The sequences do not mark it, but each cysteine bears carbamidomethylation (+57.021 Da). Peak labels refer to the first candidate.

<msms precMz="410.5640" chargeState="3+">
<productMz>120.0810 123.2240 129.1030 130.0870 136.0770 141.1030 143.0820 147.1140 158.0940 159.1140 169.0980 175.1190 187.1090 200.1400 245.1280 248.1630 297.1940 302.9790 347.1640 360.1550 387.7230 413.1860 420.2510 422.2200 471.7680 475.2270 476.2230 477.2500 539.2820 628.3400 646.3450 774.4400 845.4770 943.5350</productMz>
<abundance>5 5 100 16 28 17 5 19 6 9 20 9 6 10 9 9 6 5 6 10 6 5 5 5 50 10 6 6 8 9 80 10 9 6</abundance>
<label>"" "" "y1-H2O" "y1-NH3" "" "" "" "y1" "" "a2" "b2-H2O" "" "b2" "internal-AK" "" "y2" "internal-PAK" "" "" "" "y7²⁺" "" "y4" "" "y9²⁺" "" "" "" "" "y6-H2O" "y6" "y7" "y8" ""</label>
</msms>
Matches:
- VSTPAKPETATK (confident, 99%)
Backbone bonds with an ion: 8 of 11
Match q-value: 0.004
Order not shown by the fragments: V1-S2, P7-E8, T9-A10

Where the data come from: The sample was prepared from Arabidopsis thaliana. The digest was prepared with trypsin. Instrument used: Q Exactive.